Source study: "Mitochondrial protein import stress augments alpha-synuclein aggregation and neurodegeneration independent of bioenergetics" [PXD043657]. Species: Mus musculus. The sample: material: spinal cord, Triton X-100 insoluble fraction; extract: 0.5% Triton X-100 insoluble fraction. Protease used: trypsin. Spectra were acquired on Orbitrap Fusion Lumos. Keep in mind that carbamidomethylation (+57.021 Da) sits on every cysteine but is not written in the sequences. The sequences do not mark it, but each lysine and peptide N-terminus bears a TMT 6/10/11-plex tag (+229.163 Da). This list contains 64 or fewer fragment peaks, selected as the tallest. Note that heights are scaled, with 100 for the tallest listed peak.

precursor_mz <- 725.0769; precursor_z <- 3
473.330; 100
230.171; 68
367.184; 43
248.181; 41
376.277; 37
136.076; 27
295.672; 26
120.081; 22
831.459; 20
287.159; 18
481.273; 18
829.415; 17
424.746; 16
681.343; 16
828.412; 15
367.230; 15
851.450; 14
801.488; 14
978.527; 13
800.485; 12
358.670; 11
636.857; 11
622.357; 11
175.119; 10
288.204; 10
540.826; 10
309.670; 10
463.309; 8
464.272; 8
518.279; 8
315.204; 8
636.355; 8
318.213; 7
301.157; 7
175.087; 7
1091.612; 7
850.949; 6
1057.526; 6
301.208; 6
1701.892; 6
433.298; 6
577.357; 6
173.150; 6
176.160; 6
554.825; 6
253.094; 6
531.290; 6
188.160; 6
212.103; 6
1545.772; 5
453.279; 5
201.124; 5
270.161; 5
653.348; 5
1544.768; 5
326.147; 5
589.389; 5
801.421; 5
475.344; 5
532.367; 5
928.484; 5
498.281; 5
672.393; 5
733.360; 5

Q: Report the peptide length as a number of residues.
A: 14 residues long.

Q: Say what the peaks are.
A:
ion	m/z
y1 +K	376.277
y2 +P	473.330
b1 +A	301.208
b2 +Y	464.272
b3 +L	577.357
b4^2+ +R	367.230
b5^2+ +D	424.746
b6^2+ +F	498.281
b7^2+ +I	554.825
b8^2+ +Y	636.355
b12^2+	850.949
b5-17	831.459
b6-17	978.527
b7-17	1091.612
imm F	120.081
imm Y	136.076
cleaved tag	230.171
b8^2+ 13C	636.857

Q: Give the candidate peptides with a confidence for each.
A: AYLRDFIYVSQDPK
Conf.: confident

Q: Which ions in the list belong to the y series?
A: y1 and y2.